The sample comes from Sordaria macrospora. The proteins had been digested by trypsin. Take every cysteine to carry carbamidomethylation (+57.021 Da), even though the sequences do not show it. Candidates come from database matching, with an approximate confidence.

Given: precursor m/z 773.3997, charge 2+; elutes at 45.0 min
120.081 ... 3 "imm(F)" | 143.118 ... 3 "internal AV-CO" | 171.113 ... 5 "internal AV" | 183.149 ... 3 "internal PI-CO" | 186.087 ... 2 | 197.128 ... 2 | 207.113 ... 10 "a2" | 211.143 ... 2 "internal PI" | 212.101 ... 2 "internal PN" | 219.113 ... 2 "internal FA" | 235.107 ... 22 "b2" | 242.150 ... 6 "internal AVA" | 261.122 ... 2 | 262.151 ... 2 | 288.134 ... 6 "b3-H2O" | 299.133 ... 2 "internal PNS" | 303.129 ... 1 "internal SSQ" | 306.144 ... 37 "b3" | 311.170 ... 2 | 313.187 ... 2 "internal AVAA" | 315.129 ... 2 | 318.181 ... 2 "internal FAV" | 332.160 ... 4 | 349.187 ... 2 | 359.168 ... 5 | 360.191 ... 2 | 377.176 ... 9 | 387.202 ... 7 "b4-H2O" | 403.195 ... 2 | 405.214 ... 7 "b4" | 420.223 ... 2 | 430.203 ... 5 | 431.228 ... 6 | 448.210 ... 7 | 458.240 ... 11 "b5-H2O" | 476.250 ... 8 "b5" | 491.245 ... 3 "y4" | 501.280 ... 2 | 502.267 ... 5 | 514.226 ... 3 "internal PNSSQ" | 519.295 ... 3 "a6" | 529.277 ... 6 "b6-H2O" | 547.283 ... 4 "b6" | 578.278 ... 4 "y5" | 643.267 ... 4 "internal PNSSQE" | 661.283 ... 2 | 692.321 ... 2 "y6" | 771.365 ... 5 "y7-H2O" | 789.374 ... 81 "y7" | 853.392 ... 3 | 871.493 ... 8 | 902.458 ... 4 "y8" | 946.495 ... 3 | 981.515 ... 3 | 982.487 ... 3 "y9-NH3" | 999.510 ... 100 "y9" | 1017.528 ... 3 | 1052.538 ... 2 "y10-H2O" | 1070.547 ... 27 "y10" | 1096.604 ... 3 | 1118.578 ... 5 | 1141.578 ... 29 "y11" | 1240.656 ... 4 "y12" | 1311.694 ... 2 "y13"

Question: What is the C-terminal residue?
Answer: K, lysine.

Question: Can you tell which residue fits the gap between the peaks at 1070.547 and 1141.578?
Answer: Gap 71.031: alanine (A), residue mass 71.037.

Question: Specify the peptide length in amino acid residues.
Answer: Number of residues: 15.

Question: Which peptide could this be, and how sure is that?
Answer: {"SFAVAAPIPNSSQEK": 0.99}

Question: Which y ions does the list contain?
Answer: y4, y5, y6, y7, y8, y9, y10, y11, y12 and y13.

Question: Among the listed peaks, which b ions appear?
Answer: b2, b3, b4, b5 and b6.

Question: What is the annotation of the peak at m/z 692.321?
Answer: The signal at m/z 692.321 corresponds to y6, namely the last 6 residues (NSSQEK), charge 1+.